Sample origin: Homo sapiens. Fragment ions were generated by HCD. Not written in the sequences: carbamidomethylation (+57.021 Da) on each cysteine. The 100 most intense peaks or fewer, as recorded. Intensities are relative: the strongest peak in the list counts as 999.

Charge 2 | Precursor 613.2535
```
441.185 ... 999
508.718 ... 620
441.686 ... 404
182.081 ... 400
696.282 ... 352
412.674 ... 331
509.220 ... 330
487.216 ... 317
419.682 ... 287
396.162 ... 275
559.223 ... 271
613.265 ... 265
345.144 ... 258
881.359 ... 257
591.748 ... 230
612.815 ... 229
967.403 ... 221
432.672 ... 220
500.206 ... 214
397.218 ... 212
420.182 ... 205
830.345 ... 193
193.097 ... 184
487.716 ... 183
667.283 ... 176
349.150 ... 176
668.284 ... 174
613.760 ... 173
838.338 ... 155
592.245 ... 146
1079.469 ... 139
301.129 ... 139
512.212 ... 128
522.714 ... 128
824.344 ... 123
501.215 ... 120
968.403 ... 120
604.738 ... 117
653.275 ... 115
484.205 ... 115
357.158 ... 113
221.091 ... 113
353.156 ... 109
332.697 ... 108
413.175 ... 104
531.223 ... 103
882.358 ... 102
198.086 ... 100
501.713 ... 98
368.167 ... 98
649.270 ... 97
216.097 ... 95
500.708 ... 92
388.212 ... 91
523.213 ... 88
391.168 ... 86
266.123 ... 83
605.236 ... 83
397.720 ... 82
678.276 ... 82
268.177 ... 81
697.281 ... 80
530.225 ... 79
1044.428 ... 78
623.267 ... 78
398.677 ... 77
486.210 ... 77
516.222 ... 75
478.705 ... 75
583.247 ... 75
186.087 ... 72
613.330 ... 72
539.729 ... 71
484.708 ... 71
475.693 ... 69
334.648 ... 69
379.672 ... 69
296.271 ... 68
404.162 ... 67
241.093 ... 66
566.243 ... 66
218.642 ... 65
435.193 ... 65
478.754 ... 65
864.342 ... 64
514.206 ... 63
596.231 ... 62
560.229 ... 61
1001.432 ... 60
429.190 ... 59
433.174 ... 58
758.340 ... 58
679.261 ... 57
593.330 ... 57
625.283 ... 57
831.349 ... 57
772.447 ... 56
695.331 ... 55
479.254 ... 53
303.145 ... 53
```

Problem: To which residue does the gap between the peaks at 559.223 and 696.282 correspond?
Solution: With a residue mass of 137.059, histidine (H) matches the gap of 137.059.

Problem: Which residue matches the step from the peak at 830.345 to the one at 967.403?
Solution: The distance between the peaks is 137.058, which fits the residue mass of histidine (H), 137.059.

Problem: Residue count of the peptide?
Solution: Residues: 9.

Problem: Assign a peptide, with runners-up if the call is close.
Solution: [Carbamyl]-SQHYHQGYY 99%

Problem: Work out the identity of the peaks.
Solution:
182.081 y1
186.087 QG internal
193.097 GY-CO internal
221.091 GY internal
241.093 b2-H2O
266.123 QH internal
301.129 HY internal
345.144 y2
349.150 QGY internal
368.167 a3
396.162 b3
404.162 b6-NH3++
412.674 b6++
413.175 b6++ isotope
429.190 QHY internal
432.672 b7-NH3++
433.174 b7-NH3++ isotope
441.185 b7++
441.686 b7++ isotope
475.693 y7-NH3++
484.205 y7++
484.708 y7++ isotope
486.210 YHQG internal
512.212 y4-H2O
514.206 b8-NH3++
522.714 b8++
523.213 b8++ isotope
530.225 y4
559.223 b4
560.229 b4 isotope
566.243 QHYH internal
604.738 parent-NH3++
605.236 parent-NH3++ isotope
667.283 y5
668.284 a5
678.276 b5-H2O
679.261 b5-NH3
696.282 b5
697.281 b5 isotope
824.344 b6
830.345 y6
831.349 y6 isotope
864.342 b7-NH3
881.359 b7
882.358 b7 isotope
967.403 y7
968.403 y7 isotope
1044.428 b8